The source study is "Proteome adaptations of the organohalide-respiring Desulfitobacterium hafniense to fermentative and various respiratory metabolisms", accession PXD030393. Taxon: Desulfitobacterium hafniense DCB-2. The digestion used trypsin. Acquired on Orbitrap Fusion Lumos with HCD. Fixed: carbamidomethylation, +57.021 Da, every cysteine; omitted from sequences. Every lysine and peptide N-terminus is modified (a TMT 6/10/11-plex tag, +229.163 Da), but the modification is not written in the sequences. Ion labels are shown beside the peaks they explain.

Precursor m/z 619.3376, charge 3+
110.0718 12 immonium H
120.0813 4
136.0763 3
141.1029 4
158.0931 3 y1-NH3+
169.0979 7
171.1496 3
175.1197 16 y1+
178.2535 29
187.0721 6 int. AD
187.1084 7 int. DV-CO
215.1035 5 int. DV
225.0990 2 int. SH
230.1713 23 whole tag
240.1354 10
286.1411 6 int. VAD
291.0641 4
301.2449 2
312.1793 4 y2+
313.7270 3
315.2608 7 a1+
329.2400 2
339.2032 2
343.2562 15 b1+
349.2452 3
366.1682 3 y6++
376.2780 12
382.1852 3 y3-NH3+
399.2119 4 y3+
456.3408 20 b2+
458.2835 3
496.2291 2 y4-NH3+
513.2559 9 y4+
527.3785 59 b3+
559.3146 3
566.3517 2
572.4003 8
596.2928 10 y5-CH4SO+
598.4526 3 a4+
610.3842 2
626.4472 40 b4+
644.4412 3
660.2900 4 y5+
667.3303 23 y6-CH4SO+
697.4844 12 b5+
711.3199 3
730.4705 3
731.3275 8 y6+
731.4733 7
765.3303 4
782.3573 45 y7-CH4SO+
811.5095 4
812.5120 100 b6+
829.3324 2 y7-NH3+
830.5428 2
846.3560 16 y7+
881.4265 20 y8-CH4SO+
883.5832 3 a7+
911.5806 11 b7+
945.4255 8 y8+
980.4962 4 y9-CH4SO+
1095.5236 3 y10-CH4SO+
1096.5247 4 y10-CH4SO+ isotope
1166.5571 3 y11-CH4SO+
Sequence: ILAVADVVDAM[Oxidation]NSHR (low); else IIAVADVVDAM[Oxidation]NSHR (low)
The sequence fits with Ile and with Leu.